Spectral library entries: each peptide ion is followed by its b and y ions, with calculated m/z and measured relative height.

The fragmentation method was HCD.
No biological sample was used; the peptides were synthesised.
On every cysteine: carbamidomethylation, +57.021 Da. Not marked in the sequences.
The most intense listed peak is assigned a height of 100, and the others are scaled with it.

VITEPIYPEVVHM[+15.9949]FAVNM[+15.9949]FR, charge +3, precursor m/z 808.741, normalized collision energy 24
-----
175.119 (4) "y1"
213.160 (30) "b2"
314.207 (14) "b3"
443.250 (9) "b4"
804.887 (33) "y13^2"
886.418 (19) "y14^2"
942.960 (7) "y15^2"
991.487 (100) "y16^2"
1056.008 (5) "y17^2"
1106.532 (34) "y18^2"
1184.534 (4) "y9"
-----

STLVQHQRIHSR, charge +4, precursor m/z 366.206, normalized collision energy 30
-----
175.119 (12) "y1"
189.087 (10) "b2"
262.151 (4) "y2"
266.156 (1) "y6^3"
311.842 (9) "y7^3"
334.701 (5) "y5^2"
354.529 (2) "y8^3"
387.551 (13) "y9^3"
398.730 (26) "y6^2"
425.246 (9) "y10^3"
467.260 (67) "y7^2"
512.294 (6) "y4"
531.289 (100) "y8^2"
580.823 (95) "y9^2"
637.365 (7) "y10^2"
-----

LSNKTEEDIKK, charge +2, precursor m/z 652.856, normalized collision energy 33
-----
147.113 (62) "y1"
201.123 (17) "b2"
275.208 (49) "y2"
315.166 (7) "b3"
388.292 (54) "y3"
443.261 (16) "b4"
459.214 (4) "b8^2"
495.777 (16) "y8^2"
503.319 (12) "y4"
552.798 (57) "y9^2"
596.314 (74) "y10^2"
632.361 (14) "y5"
673.352 (10) "b6"
761.404 (26) "y6"
802.394 (14) "b7"
862.452 (100) "y7"
917.421 (63) "b8"
990.547 (25) "y8"
1030.505 (36) "b9"
1104.589 (18) "y9"
1158.600 (20) "b10"
1191.622 (9) "y10"
-----

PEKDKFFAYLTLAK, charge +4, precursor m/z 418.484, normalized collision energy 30
-----
147.113 (40) "y1"
216.644 (6) "y4^2"
218.150 (73) "y2"
227.103 (17) "b2"
273.186 (4) "y5^2"
299.663 (2) "b5^2"
331.234 (46) "y3"
355.198 (5) "b3"
373.198 (5) "b6^2"
432.282 (100) "y4"
446.732 (9) "b7^2"
482.250 (60) "b8^2"
545.366 (22) "y5"
563.782 (66) "b9^2"
598.320 (6) "b5"
620.324 (6) "b10^2"
708.429 (4) "y6"
727.390 (4) "b12^2"
745.388 (6) "b6"
892.456 (6) "b7"
963.493 (7) "b8"
1126.557 (3) "b9"
-----